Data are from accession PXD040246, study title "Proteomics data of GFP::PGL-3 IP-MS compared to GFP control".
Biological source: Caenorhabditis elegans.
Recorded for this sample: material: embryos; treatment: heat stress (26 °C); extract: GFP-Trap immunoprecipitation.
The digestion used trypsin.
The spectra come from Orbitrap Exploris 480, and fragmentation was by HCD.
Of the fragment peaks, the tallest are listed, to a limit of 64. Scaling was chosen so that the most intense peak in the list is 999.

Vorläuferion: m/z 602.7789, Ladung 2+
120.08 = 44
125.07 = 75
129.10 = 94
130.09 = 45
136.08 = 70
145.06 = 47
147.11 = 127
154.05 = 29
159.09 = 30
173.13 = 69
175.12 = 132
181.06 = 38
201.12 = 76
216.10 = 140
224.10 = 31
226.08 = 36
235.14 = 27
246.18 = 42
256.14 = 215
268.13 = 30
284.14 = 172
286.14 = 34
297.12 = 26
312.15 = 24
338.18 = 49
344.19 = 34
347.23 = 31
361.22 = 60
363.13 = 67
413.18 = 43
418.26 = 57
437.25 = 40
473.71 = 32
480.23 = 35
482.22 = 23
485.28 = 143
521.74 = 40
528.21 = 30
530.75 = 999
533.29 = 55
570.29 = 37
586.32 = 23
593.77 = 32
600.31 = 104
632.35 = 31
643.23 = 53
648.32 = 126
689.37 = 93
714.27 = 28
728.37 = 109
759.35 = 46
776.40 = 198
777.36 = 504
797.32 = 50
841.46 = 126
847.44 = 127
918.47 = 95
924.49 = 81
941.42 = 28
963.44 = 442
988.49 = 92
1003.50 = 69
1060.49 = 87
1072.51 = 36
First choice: GSPWEDDATVK, probability 99%
Chemical formula: C52H77N13O20
Monoisotopic mass: 1203.5408 Da
Mass error: +2.0 ppm
Bonds covered: 9 of 10
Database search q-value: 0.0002
Source protein: E3 ubiquitin-protein ligase hecd-1 (hecd-1, V6CLA2)
Organism: Caenorhabditis elegans
Measured neutral mass: 1203.543 Da
Order taken from the database: G1-S2
Annotated peaks:
* 147.11 = y(1)
* 246.18 = y(2)
* 347.23 = y(3)
* 418.26 = y(4)
* 533.29 = y(5)
* 648.32 = y(6)
* 777.36 = y(7)
* 963.44 = y(8)
* 482.22 = y(8)++
* 1060.49 = y(9)
* 530.75 = y(9)++
* 145.06 = b(2)
* 129.10 = y(1)-H2O
* 130.09 = y(1)-NH3
* 759.35 = y(7)-H2O
* 473.71 = y(8)-NH3++
* 521.74 = y(9)-H2O++
* 224.10 = b(3)-H2O
* 593.77 = prec-H2O++
* 173.13 = int(TV-CO)
* 201.12 = int(TV)
* 256.14 = int(PW-CO)
* 284.14 = int(PW)
* 413.18 = int(PWE)
* 528.21 = int(PWED)
* 643.23 = int(PWEDD)
* 714.27 = int(PWEDDA)
* 159.09 = Imm-W